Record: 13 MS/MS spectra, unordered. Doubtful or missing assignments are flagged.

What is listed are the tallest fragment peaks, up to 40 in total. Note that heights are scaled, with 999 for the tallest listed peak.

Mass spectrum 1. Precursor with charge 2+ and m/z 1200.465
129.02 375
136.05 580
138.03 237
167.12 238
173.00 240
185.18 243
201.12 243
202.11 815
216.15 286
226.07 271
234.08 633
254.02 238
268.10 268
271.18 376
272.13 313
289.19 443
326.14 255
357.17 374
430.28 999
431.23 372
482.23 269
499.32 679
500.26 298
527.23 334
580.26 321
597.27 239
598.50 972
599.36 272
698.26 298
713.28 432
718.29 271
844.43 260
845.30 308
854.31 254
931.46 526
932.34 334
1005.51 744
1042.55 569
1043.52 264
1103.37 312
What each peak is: nothing assigned
Match: no reliable match
Neutral mass: 2398.915 Da

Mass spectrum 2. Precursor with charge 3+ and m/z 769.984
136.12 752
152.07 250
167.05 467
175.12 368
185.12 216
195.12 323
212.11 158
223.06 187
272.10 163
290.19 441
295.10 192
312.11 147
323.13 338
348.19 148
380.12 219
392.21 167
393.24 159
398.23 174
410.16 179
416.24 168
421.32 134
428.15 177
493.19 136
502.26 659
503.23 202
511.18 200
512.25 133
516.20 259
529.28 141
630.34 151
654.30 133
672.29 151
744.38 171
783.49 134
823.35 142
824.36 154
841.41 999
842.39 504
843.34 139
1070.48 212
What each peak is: nothing assigned
Match: unidentified
Neutral mass: 2306.930 Da

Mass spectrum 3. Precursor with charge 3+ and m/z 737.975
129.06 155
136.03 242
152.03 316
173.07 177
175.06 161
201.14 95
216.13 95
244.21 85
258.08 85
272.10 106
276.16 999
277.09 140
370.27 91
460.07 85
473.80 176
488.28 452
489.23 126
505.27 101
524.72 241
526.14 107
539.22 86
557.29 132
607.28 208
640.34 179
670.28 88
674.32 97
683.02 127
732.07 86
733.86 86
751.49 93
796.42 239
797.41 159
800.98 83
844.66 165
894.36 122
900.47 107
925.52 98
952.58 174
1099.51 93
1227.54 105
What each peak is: nothing assigned
Match: none found
Neutral mass: 2210.903 Da

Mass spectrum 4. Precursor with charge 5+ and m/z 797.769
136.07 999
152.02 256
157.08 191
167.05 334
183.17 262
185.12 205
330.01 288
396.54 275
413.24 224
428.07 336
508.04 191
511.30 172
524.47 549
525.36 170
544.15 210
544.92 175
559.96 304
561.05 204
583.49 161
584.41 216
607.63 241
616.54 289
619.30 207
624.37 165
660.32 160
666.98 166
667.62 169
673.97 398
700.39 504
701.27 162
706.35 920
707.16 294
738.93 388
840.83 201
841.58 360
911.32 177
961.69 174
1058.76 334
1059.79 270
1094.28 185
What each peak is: nothing assigned
Match: unidentified
Neutral mass: 3983.809 Da

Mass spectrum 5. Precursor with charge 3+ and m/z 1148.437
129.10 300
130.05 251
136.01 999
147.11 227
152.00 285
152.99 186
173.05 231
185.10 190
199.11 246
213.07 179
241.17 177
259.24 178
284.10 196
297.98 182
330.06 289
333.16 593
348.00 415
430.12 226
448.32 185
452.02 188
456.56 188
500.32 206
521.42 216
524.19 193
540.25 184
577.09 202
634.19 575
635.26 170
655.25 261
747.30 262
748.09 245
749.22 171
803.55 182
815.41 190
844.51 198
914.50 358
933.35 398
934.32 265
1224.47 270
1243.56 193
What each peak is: nothing assigned
Match: unknown
Neutral mass: 3442.289 Da

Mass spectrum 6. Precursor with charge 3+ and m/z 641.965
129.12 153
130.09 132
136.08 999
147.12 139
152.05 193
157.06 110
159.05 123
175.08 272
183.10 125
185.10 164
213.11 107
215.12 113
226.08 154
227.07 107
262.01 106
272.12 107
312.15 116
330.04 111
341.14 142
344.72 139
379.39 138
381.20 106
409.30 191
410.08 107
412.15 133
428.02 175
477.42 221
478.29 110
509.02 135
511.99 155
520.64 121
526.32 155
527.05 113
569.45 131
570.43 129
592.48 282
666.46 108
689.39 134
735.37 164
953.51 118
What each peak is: 136.08 -> immonium Y, 175.08 -> y1, 477.42 -> y7^2+ or b9-H2O^2+, 409.30 -> y3, 185.10 -> b2, 689.39 -> y5, 412.15 -> b4, 569.45 -> b11-H3PO4^2+, 953.51 -> y7 or b9-H2O, 312.15 -> y2, 527.05 -> y8^2+
Match: SPQVLYSPVS[+79.9663]PLS[+79.9663]PHR
Confidence in the match: 98%
Next best: none found
Matched intensity: 40%; Bond coverage: 7 of 15; Neutral mass: 1922.873 Da

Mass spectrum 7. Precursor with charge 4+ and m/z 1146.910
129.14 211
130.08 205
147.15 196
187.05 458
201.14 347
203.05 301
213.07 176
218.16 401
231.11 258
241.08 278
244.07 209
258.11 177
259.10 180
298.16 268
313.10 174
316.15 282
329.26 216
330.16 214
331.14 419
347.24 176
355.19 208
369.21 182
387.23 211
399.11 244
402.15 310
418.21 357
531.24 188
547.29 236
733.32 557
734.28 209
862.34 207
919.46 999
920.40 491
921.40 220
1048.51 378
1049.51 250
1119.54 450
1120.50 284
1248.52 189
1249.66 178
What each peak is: nothing assigned
Match: unknown
Neutral mass: 4583.611 Da

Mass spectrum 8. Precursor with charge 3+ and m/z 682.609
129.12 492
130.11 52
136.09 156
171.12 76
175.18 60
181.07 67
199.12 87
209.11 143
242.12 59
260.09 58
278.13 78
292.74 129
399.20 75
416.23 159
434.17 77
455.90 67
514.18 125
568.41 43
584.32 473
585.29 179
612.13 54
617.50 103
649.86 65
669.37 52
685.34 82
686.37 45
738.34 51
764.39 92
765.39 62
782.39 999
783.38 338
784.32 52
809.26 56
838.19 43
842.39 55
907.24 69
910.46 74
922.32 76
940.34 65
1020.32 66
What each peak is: 782.39 -> y8, 584.32 -> y6, 783.38 -> y8 iso1, 585.29 -> y6 iso1, 416.23 -> y4, 209.11 -> b2, 292.74 -> y6^2+, 764.39 -> y8-H2O, 685.34 -> y7, 278.13 -> b3-H3PO4, 399.20 -> y4-NH3, 910.46 -> y9, 181.07 -> a2, 175.18 -> y1, 612.13 -> b5-H3PO4, 686.37 -> y7 iso1, 838.19 -> b7-H3PO4
Match: HAS[+79.9663]S[+79.9663]S[+79.9663]PESLKPTPAPGSR
Confidence in the match: 75%
Next best: HAS[+79.9663]SS[+79.9663]PES[+79.9663]LKPTPAPGSR 10%; HASS[+79.9663]S[+79.9663]PES[+79.9663]LKPTPAPGSR 10%
The doubt is over which residue is modified.
Neutral mass: 2044.805 Da

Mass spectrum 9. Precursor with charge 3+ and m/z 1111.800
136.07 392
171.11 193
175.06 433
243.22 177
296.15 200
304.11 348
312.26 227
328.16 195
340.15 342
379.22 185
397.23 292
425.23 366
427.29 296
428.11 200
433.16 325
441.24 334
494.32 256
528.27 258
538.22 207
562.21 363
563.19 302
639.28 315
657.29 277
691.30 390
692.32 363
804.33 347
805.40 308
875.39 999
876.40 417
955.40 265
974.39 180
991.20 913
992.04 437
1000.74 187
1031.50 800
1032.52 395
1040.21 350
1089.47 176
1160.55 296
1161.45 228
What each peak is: 875.39 -> y7, 1031.50 -> y9, 175.06 -> y1, 876.40 -> y7 iso1, 1032.52 -> y9 iso1, 691.30 -> y5, 562.21 -> y4, 1040.21 -> y17^2+ or y18-H3PO4^2+, 304.11 -> y2, 804.33 -> y6, 441.24 -> b4, 433.16 -> y3, 639.28 -> b6-H2O, 1160.55 -> y10, 657.29 -> b6, 955.40 -> b9-H2O, 528.27 -> b5, 1161.45 -> y10 iso1, 312.26 -> b3, 171.11 -> a2, 974.39 -> y8
Match: TPLESETQSIAPPTES[+79.9663]S[+79.9663]EEEGVALEEEER
Confidence in the match: 35%
Next best: TPLESETQSIAPPT[+79.9663]ESS[+79.9663]EEEGVALEEEER 15%; TPLESETQS[+79.9663]IAPPTESS[+79.9663]EEEGVALEEEER 10%; TPLESETQSIAPPT[+79.9663]ES[+79.9663]SEEEGVALEEEER 10%
The doubt is over which residue is modified.
Neutral mass: 3332.378 Da

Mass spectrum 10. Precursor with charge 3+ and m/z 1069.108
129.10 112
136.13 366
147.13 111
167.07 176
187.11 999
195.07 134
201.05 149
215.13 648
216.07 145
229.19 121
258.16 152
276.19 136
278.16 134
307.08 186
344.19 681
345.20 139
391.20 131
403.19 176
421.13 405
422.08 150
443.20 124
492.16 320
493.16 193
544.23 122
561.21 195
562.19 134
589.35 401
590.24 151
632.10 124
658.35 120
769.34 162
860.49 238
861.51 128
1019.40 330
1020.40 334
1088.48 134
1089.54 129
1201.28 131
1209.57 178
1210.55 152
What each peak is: nothing assigned
Match: unassigned
Neutral mass: 3204.302 Da

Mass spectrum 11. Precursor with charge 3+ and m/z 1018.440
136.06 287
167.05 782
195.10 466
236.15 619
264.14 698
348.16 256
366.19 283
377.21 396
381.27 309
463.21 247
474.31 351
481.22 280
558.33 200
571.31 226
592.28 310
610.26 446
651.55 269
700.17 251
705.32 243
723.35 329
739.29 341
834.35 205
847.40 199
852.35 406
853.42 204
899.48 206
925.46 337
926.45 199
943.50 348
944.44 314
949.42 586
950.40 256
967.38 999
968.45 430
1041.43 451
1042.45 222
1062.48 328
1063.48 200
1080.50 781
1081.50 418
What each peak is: nothing assigned
Match: unknown
Neutral mass: 3052.298 Da

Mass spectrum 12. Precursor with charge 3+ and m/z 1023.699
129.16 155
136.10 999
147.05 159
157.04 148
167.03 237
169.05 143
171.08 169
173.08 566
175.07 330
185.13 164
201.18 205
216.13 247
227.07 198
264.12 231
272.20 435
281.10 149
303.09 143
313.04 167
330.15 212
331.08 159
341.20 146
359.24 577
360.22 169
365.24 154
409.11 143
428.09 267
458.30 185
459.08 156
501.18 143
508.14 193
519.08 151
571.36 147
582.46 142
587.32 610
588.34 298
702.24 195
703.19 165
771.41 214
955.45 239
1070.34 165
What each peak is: nothing assigned
Match: no confident match
Neutral mass: 3068.075 Da

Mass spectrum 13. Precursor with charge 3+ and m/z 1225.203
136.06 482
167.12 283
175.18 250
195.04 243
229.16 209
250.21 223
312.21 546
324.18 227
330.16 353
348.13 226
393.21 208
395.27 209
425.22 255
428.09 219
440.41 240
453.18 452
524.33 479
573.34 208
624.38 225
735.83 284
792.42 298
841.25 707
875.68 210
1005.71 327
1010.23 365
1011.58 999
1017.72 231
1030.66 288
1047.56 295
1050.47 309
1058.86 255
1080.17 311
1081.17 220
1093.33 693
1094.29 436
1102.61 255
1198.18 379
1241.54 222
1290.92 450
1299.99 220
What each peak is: nothing assigned
Match: unknown
Neutral mass: 3672.587 Da

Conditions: Taxon: Mus musculus. Run on Orbitrap Fusion Lumos. The fragment scans are low resolution (about ±0.5 m/z).